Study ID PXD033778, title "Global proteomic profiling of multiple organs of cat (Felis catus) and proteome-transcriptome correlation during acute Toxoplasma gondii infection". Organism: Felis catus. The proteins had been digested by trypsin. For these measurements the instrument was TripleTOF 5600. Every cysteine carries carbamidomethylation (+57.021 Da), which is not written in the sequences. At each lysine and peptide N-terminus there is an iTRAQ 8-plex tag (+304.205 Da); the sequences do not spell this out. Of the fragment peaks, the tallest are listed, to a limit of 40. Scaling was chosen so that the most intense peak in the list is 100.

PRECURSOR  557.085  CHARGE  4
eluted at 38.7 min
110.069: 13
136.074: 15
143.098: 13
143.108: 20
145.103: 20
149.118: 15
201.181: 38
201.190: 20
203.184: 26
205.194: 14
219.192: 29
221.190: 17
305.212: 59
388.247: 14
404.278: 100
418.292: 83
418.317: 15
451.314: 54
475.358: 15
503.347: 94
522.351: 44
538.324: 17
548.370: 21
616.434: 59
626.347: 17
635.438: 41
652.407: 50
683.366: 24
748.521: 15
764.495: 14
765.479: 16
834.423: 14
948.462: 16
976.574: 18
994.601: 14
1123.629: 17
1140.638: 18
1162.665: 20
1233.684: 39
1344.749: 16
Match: VVIFTQASGQWRPK 0.90
Molecular formula: C89[13C]14H165N27[15N]2O25
Calculated monoisotopic mass: 2224.2942 Da
Bonds covered: 8 of 13
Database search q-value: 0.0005
Species: Felis catus
Measured neutral mass: 2224.311 Da
Annotated peaks:
* 451.314 = y1
* 548.370 = y2
* 538.324 = y6 2+
* 1162.665 = y7
* 1233.684 = y8
* 404.278 = b1
* 503.347 = b2
* 616.434 = b3
* 1344.749 = y9-NH3
* 475.358 = a2
* 305.212 = intact tag
Another precursor seems to contribute: LPHLAGTEQNLLLAK, 4+, precursor 557.34. Ions: y2 522.351, y3 635.438, b3 652.407, y4 748.521, b7 994.601